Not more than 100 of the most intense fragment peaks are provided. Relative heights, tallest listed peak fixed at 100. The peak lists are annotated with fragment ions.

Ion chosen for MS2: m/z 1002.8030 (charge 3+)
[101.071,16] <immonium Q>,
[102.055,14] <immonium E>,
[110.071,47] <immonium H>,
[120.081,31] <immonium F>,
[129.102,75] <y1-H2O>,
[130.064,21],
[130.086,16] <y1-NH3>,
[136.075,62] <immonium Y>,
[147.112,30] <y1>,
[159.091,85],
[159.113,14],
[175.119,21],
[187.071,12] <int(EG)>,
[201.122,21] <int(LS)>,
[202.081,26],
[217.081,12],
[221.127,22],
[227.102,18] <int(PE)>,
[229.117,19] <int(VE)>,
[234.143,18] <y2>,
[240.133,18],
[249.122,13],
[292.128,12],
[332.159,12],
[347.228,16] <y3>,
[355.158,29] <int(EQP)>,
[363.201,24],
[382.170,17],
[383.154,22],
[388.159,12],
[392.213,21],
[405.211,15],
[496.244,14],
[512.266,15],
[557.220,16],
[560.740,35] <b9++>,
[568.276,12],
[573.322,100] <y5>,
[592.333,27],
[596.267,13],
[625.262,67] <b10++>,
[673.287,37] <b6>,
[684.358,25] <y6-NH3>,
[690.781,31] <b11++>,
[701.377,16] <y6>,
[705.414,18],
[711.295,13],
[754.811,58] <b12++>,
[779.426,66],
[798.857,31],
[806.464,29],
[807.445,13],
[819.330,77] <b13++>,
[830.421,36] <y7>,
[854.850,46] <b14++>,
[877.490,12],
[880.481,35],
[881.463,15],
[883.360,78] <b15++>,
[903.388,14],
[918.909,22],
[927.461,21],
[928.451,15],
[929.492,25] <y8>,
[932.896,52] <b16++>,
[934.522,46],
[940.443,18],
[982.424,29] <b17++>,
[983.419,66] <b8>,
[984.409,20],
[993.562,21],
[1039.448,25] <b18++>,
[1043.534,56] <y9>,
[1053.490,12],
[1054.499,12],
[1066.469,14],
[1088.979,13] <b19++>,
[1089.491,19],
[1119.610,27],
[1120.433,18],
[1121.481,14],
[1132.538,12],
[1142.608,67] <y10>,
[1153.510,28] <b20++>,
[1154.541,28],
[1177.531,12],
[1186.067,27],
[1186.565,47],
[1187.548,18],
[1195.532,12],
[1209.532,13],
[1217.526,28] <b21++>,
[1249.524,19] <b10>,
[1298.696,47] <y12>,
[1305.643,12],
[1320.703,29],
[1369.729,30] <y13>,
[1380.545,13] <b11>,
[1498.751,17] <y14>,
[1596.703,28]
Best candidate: TREGNDFYHEMQEAGVVNVEQPELSK
Assignment confidence: 0.99
Mods: none
Chemical formula: C128H196N36O46S
Calculated mass: 3005.3825 Da
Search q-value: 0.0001
From protein: ATP synthase subunit beta (atpD, Q9KNH5)
Position in protein: 184-209
Observed mass: 3005.387 Da
Order not shown by the fragments: T1-D6, F7-Y8, P22-E23

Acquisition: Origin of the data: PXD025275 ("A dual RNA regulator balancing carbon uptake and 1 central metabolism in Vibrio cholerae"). Source organism: Vibrio cholerae O1 biovar El Tor str. N16961. Sample details: material: cell lysate immunoprecipitate; genotype: wild type with SPA-tagged vcdP over-expression plasmid; treatment: anti-FLAG pull-down; medium: LB; time: mid-log phase. The protein sample was treated with trypsin for digestion. Acquisition: HCD on Q Exactive Plus.